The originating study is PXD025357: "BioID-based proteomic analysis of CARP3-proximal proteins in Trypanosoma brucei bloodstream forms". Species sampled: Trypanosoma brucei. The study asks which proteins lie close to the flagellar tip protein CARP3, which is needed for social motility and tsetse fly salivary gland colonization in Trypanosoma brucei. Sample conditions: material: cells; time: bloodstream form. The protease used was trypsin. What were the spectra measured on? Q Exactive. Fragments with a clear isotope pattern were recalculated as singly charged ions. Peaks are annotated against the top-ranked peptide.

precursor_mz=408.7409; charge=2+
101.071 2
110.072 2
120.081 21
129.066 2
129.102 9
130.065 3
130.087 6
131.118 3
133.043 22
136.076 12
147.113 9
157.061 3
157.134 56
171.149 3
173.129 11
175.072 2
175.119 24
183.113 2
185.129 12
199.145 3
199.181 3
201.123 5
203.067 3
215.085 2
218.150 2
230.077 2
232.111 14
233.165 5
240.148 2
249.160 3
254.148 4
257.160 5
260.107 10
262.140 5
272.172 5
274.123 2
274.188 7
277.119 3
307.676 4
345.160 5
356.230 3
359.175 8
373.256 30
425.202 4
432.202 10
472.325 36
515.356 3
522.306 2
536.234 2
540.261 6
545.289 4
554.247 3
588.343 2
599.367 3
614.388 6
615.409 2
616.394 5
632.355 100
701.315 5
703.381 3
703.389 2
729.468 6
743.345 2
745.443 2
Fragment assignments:
- 133.043: imm C(cam)
- 157.134: a2+
- 171.149: internal VV-CO
- 175.119: y1+
- 185.129: b2+
- 199.145: internal VV
- 232.111: internal C(+57.02)V-CO
- 257.160: y2-NH3+
- 260.107: internal C(+57.02)V
- 274.123: internal LC(+57.02)
- 274.188: y2+
- 345.160: b3+
- 356.230: y3-NH3+
- 359.175: internal C(+57.02)VV
- 373.256: y3+
- 472.325: y4+
- 632.355: y5+
- 745.443: y6+
Putative IDs:
1. ALC(+57.02)VVVR, 0.99
Formula: C35H65N11O9S | Theoretical neutral mass: 815.4687 Da | Precursor mass error: -1.8 ppm | Backbone bonds with an ion: 6 of 6 | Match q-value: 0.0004 | Protein match: Probable calcium-transporting ATPase (TBA1, P35315) | Position in protein: 218-224 | Neutral mass: 815.467 Da | Order not shown by the fragments: none